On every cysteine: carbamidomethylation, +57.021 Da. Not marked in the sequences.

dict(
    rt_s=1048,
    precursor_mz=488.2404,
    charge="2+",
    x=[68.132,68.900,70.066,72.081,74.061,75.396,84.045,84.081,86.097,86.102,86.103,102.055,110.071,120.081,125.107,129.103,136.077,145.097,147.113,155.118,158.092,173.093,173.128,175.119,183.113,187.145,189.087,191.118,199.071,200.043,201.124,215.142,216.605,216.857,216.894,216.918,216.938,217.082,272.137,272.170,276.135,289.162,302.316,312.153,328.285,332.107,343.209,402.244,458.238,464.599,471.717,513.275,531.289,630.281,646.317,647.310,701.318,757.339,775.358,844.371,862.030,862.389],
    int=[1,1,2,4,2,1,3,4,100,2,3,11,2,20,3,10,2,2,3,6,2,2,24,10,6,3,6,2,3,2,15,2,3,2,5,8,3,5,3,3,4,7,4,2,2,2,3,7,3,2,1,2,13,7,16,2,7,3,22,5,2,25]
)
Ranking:
- LSEDEINR [high, 99%]
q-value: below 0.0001 | Source protein: Bip/Heat shock protein 70 / Zinc finger/ C3HC4 type (QR46_0237, A0A132P0C8) | Residues: 553-560 | Organism: Giardia duodenalis
Ion assignments:
175.119	y1
289.162	y2
402.244	y3
531.289	y4
646.317	y5
775.358	y6
862.389	y7
201.124	b2
158.092	y1-17
272.137	y2-17
513.275	y4-18
183.113	b2-18
312.153	b3-18
173.128	a2
189.087	int(SE-28)
199.071	int(SE-18)
217.082	int(SE)
332.107	int(SED)
84.045	immonium E-18
86.097	immonium L/I
102.055	immonium E

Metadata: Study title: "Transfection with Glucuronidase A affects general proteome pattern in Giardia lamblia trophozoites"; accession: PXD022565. Origin (species): Giardia duodenalis assemblage B. Experimental condition: strain: WBC6; material: trophozoites; genotype: wild type (untransfected); medium: modified TYI-S-33. Enzymatic digestion was performed using trypsin. The mass spectrometer used was Q Exactive HF, with HCD as the fragmentation method.